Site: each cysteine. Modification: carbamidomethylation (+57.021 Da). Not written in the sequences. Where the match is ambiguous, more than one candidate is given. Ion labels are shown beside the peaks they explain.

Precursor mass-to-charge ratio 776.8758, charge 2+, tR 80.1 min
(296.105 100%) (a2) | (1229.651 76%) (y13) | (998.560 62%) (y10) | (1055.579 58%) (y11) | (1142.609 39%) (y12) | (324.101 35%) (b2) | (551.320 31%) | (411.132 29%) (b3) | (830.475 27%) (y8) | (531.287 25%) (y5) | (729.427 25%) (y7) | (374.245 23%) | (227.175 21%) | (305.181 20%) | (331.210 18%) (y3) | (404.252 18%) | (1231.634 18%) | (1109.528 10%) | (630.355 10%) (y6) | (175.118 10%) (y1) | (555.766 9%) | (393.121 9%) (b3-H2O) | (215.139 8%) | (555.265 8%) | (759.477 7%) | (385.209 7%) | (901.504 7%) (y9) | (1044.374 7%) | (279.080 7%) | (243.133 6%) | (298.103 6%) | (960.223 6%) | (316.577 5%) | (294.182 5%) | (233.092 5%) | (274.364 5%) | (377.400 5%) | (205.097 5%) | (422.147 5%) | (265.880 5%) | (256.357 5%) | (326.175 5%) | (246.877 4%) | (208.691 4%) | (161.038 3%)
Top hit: CYSSGPATVVAEGVR [near certain]
Monoisotopic mass: 1551.7351 Da
Share of listed intensity explained: 66%
Bonds covered: 11 of 14
Source protein: Putative UVB-resistance protein (Bd2486, Q6MKB8)
Protein positions: 1070-1084
Taxon: Bdellovibrio bacteriovorus
Observed mass: 1551.737 Da
Stretches of unproven order: C1-Y2, A11-E12, G13-V14

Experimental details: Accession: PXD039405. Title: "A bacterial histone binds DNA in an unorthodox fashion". Recorded for this sample: organism: Bdellovibrio bacteriovorus; material: cells; extract: whole cell extract; method: Q Exactive, HCD, 120 min gradient. Digestion of the proteins employed trypsin. The experiment used HCD for fragmentation.